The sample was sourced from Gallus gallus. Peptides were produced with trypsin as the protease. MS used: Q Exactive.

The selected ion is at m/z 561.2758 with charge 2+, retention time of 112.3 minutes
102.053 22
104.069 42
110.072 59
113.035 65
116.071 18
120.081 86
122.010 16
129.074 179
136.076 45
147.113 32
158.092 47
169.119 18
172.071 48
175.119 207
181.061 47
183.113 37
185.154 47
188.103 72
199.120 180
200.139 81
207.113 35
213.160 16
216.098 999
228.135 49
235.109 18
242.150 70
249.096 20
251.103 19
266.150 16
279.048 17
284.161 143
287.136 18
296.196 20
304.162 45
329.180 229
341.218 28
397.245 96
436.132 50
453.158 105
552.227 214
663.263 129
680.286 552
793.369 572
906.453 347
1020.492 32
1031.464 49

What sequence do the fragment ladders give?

The precursor at m/z 561.2758 with charge 2+ has a neutral mass of 1120.537 Da.

y ladder, starting at 19.018 for water plus a proton, read from the C-terminus:
y1 175.119: +156.101 = R
y2 304.162: +129.043 = E
y3 453.158: +148.996 = C(+45.99)
y4 552.227: +99.069 = V
y5 680.286: +128.059 = Q
y6 793.369: +113.083 = L/I
y7 906.453: +113.084 = L/I
y8 1020.492: +114.039 = N
The last y ion falls 101.05 short of MH+, which corresponds to T

b ladder from the N-terminus, baseline proton = 1.007:
b2 216.098: +215.091 = a gap (could be N + T, or Q + S, in either order)
b3 329.180: +113.082 = L/I

Sequence matched: TNLLQVC(mmts)ER (theoretical mass 1120.537 Da). Caveat: nothing in these steps tells L from I.

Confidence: 99%
Fragment annotation:
y1-NH3: 158.092
y1: 175.119
a2: 188.103
internal NL-CO: 200.139
b2: 216.098
internal NL: 228.135
internal LQ: 242.150
internal C(mmts)E: 279.048
y2-NH3: 287.136
y2: 304.162
b3: 329.180
internal NLL: 341.218
y3-NH3: 436.132
y3: 453.158
y4: 552.227
y5-NH3: 663.263
y5: 680.286
y6: 793.369
y7: 906.453
y8: 1020.492